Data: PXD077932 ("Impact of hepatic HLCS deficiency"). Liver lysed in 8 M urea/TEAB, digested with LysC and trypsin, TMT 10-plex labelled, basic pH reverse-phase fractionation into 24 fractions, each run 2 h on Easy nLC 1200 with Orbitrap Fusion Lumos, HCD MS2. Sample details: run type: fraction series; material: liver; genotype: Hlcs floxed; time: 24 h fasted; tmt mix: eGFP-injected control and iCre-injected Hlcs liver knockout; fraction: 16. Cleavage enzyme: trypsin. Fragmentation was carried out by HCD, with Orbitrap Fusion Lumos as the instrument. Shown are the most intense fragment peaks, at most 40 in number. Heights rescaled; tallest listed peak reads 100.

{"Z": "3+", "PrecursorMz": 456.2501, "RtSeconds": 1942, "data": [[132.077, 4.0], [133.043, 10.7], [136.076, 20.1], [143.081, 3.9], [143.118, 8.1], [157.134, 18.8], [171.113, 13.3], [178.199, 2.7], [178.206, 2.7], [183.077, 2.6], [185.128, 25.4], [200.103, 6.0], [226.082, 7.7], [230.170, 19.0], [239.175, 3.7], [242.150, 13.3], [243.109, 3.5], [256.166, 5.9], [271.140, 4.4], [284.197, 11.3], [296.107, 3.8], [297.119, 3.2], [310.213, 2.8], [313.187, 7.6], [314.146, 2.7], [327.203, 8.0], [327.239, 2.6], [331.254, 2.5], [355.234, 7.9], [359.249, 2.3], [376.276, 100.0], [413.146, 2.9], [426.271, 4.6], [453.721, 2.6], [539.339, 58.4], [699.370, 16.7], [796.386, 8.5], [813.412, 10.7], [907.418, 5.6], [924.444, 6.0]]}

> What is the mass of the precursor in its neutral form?
That works out to 1365.728 Da: (m/z − 1.00728) × 3.

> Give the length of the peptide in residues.
Number of residues: 10.

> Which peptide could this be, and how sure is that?
IAVAAQNC(+57.02)YK(+229.16), probability 0.99

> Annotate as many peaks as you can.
{"imm C(cam)": 133.043, "imm Y": 136.076, "int(AA)": 143.081, "int(AV-CO)": 143.118, "a2": 157.134, "int(AV)": 171.113, "b2": 185.128, "int(AQ)": 200.103, "tag ion": 230.170, "int(AVA)": 242.150, "int(QN)": 243.109, "int(AAQ)": 271.140, "b3": 284.197, "int(AVAA)": 313.187, "int(AQN)": 314.146, "a4": 327.239, "b4": 355.234, "y1-NH3": 359.249, "y1": 376.276, "b5": 426.271, "y2": 539.339, "y3": 699.370, "y4-NH3": 796.386, "y4": 813.412, "y5-NH3": 924.444}

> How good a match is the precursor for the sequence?
From the calculated m/z, 456.2499, an error of +0.5 ppm follows.

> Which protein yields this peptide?
Triosephosphate isomerase (Tpi1, P17751), residues 60 to 69.